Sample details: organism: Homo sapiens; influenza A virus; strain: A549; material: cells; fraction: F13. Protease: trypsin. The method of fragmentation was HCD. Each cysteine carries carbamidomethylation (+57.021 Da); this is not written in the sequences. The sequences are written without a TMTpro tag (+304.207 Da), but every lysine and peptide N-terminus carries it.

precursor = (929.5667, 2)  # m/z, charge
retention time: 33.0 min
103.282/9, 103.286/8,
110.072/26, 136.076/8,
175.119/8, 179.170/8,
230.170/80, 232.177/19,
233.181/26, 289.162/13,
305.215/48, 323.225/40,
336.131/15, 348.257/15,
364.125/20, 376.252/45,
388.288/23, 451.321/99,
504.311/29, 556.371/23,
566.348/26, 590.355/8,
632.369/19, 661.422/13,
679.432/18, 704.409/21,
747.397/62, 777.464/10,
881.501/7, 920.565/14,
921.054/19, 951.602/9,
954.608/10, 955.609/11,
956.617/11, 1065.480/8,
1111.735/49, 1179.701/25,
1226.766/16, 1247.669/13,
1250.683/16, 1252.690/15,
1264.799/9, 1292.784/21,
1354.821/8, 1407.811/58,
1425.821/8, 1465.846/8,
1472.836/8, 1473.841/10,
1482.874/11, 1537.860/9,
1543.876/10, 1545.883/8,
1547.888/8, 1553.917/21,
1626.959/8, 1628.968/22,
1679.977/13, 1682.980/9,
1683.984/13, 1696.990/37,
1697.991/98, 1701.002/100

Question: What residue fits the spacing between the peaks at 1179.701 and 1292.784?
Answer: The gap is 113.083, which matches leucine or isoleucine (L/I), residue mass 113.084.

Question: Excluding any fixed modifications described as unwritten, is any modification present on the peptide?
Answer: No, nothing to report.

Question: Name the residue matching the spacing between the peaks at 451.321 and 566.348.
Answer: A residue mass of 115.027, that of aspartate (D), matches the observed gap of 115.027.

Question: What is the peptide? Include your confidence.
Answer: AQQDKLDK
ID confidence: very strong

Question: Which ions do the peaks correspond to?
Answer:
451.321: y1
747.397: b4
1407.811: b7
1111.735: y4
305.215: whole tag
376.252: b1
504.311: b2
566.348: y2
1179.701: b5
556.371: y4²⁺
704.409: b7²⁺
1292.784: b6
632.369: b3
921.054: p-NH3²⁺
679.432: y3
1226.766: y5
348.257: a1
920.565: p-H2O²⁺
661.422: y3-H2O
1482.874: y7
1465.846: y7-NH3
590.355: b5²⁺
1354.821: y6